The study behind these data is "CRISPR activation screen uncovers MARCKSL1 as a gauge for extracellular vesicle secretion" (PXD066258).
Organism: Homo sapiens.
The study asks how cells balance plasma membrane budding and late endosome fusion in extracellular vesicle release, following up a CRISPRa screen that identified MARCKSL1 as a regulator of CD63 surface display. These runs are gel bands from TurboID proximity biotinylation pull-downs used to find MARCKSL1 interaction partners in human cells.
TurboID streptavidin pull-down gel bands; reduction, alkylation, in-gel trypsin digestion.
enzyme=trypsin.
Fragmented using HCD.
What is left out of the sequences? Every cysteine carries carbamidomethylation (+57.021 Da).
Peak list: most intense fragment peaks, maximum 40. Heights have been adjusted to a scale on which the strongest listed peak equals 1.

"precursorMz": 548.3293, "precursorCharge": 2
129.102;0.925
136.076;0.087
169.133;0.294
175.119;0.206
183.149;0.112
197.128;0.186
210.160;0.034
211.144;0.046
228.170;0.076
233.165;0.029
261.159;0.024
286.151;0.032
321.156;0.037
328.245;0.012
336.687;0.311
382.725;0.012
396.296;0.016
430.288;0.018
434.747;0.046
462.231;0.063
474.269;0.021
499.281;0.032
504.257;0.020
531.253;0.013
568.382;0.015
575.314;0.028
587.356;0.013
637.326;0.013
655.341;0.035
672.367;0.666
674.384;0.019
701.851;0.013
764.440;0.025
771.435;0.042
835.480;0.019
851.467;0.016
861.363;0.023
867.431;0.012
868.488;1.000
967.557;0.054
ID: KVPVPIGTER
ID confidence: 0.99
Modified residues: none
Calculated mass: 1094.6448 Da
Mass error: -0.7 ppm
Intensity explained: 67%
Cleavages seen: 7 of 9
Protein match: Ankyrin repeat domain-containing protein 17 (ANKRD17, O75179)
Residues the ladder does not order: G7-E9
Fragment assignments: y1 at 175.119 | y4 at 462.231 | y5 at 575.314 | y6 at 672.367 | y6++ at 336.687 | y7 at 771.435 | y8 at 868.488 | y8++ at 434.747 | y9 at 967.557 | b2 at 228.170 | y2-H2O at 286.151 | y6-NH3 at 655.341 | y8-NH3 at 851.467 | b2-H2O at 210.160 | b2-NH3 at 211.144 | internal VP-CO at 169.133 | internal VP at 197.128